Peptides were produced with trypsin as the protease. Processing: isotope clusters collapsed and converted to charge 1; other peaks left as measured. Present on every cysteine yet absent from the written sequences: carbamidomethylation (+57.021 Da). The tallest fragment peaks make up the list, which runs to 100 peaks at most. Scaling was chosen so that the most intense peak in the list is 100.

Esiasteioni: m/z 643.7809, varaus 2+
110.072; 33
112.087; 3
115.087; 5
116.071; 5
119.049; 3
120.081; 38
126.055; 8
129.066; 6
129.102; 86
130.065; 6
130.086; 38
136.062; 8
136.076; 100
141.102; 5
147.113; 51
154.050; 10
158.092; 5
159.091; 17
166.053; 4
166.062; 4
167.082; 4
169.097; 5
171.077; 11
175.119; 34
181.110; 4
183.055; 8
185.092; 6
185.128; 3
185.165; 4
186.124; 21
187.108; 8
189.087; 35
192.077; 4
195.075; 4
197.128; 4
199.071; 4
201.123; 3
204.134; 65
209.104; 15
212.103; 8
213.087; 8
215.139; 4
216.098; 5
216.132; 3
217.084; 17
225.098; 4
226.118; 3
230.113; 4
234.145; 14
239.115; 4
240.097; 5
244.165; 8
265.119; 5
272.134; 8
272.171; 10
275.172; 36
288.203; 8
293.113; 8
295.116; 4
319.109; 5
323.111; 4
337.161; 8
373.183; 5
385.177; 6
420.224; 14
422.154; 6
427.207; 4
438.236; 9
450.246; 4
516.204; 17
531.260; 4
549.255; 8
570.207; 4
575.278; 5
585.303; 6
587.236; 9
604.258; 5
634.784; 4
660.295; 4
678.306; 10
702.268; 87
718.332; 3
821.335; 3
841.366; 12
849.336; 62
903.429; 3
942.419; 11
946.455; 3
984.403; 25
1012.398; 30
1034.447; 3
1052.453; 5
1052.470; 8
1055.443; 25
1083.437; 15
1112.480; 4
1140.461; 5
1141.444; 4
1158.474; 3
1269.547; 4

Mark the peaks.
- 147.113: y1+
- 234.145: y2+
- 420.224: y3+
- 678.306: y5+
- 841.366: y6+
- 942.419: y7+
- 217.084: b2+
- 1140.461: b9+
- 129.102: y1-H2O+
- 130.086: y1-NH3+
- 216.132: y2-H2O+
- 531.260: y4-H2O+
- 660.295: y5-H2O+
- 1052.470: y8-H2O+
- 199.071: b2-H2O+
- 849.336: b7-H2O+
- 189.087: a2+
- 634.784: precursor-H2O++
- 422.154: internal YEE
- 136.076: Y immonium
- 159.091: W immonium

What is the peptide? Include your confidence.
- SEQTYEEWSK, secure, 99%

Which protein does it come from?
Ecdysteroid-phosphate phosphatase (SFRICE_004568, A0A2H1V2K6, Spodoptera frugiperda), residues 406 to 415 (not unique: other genes encoding it, 1).

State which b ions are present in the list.
b2 and b9.